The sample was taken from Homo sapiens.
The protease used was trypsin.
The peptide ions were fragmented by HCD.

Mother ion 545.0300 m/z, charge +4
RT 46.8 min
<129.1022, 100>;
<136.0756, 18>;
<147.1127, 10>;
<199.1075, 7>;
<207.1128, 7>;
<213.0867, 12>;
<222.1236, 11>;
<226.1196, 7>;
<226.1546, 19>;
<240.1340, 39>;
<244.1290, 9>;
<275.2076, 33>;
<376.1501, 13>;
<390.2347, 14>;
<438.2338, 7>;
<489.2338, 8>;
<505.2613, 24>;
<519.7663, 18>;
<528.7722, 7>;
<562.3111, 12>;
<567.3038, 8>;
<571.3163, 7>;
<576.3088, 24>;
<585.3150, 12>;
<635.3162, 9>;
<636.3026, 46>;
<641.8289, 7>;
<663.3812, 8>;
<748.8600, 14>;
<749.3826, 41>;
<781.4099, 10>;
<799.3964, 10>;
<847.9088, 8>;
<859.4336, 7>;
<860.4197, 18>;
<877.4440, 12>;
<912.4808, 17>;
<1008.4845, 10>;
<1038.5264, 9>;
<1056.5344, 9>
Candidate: EKPKPTPDYLMQLMN[Deamidated]DKK (prob. 0.99)
Mods: deamidation on N15
Elemental formula: C96H157N23O30S2
Calculated mass: 2176.0908 Da
Error: +0.0 ppm
Bonds covered: 11 of 17
Observed mass: 2176.091 Da
Residues whose order the peaks leave open: E1-K4, P5-T6, P7-Y9
Matched peaks: 129.1022 y1-H2O, 136.0756 immonium Y, 147.1127 y1, 199.1075 internal PT, 213.0867 internal PD, 226.1546 internal KP, 240.1340 b2-H2O, 244.1290 y4-H2O++, 275.2076 y2, 376.1501 internal PDY, 390.2347 y3, 438.2338 b8-H2O++, 489.2338 internal PDYL, 505.2613 y4, 519.7663 b9-H2O++, 528.7722 b9++, 576.3088 b10-H2O++, 585.3150 b10++, 636.3026 y5, 641.8289 b11-H2O++, 663.3812 b6-H2O, 748.8600 y12++, 749.3826 y6, 847.9088 y14++, 859.4336 y7-H2O, 860.4197 y7-NH3, 877.4440 y7, 1008.4845 y8, 1038.5264 b9-H2O, 1056.5344 b9